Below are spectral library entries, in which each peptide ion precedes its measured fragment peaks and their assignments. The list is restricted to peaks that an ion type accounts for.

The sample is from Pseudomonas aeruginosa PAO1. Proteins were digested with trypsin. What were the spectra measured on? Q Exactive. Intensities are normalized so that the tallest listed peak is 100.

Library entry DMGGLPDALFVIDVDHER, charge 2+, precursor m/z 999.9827
175.119 9% "y1+"
185.091 1% "int. PD-CO"
189.069 2% "int. MG"
213.086 11% "int. PD"
219.079 9% "a2+"
228.134 3% "int. GGL"
246.090 4% "int. MGG"
247.074 10% "b2+"
261.160 1% "int. LF"
284.123 28% "int. PDA"
300.155 1% "int. DAL"
304.095 9% "b3+"
304.161 3% "y2+"
332.194 1% "int. ALF"
333.121 3% "a4+"
361.116 50% "b4+"
397.207 13% "int. LPDA"
424.192 1% "y3-NH3+"
441.220 45% "y3+"
446.206 17% "a5+"
474.200 13% "b5+"
539.214 1% "y4-NH3+"
544.273 11% "int. PDALF"
556.245 11% "y4+"
638.290 2% "y5-NH3+"
643.343 7% "int. PDALFV"
655.315 27% "y5+"
657.346 1% "y11++"
729.322 2% "a8+"
739.307 1% "b8-H2O+"
753.320 2% "y6-NH3+"
754.377 1% "y13-H2O++"
757.319 5% "b8+"
763.384 22% "y13++"
770.338 22% "y6+"
883.424 33% "y7+"
964.483 1% "y8-H2O+"
965.466 1% "y8-NH3+"
982.492 33% "y8+"
990.969 2% "precursor-H2O++"
1112.527 3% "y9-NH3+"
1129.560 49% "y9+"
1242.648 17% "y10+"
1313.679 16% "y11+"
1428.697 7% "y12+"
1507.762 3% "y13-H2O+"
1508.731 7% "y13-NH3+"
1525.760 100% "y13+"
Posterior probability: 99%

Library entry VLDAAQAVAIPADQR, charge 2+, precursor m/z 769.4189
169.097 6% "int. PA"
171.112 3% "int. AV"
175.119 13% "y1+"
185.164 21% "a2+"
187.071 9% "int. DA"
200.102 9% "int. AQ"
213.159 10% "b2+"
229.117 3% "int. LD"
242.149 6% "int. AVA"
244.092 2% "int. DQ"
258.108 18% "int. DAA"
271.139 13% "int. AAQ"
285.166 2% "y2-H2O+"
286.147 7% "y2-NH3+"
299.171 6% "int. QAV"
300.155 11% "int. LDA"
303.177 100% "y2+"
328.186 28% "b3+"
342.176 7% "int. AAQA"
370.208 6% "int. AQAV"
371.191 12% "int. LDAA"
381.214 2% "b4-H2O+"
386.167 3% "int. DAAQ"
399.223 9% "b4+"
412.182 2% "int. PADQ"
470.258 11% "b5+"
489.239 2% "y4+"
569.265 15% "y5-NH3+"
586.293 90% "y5+"
598.321 5% "b6+"
651.336 3% "b7-H2O+"
669.361 13% "b7+"
699.378 28% "y6+"
839.470 2% "b9+"
869.481 54% "y8+"
940.518 51% "y9+"
1051.554 12% "y10-NH3+"
1068.579 30% "y10+"
1139.614 22% "y11+"
1210.656 7% "y12+"
1325.683 8% "y13+"
Posterior probability: 99%

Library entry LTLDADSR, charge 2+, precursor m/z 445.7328
158.092 12% "y1-NH3+"
159.076 2% "int. DA-CO"
175.119 36% "y1+"
187.072 2% "int. DA"
187.144 52% "a2+"
197.128 23% "b2-H2O+"
215.139 27% "b2+"
262.150 100% "y2+"
302.098 4% "int. DAD"
448.214 33% "y4+"
563.241 48% "y5+"
676.323 57% "y6+"
777.371 46% "y7+"
Posterior probability: 99%

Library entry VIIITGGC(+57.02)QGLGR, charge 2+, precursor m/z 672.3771
175.118 3% "y1+"
185.164 69% "a2+"
199.180 20% "int. II-CO"
213.159 94% "b2+"
215.137 2% "int. IT"
227.175 10% "int. II"
232.139 3% "y2+"
310.212 3% "int. IIT-H2O"
326.242 33% "b3+"
328.222 3% "int. IIT"
402.245 5% "y4+"
453.215 3% "y9++"
530.306 3% "y5+"
747.357 16% "y7+"
804.375 48% "y8+"
905.425 100% "y9+"
1018.506 56% "y10+"
Posterior probability: 99%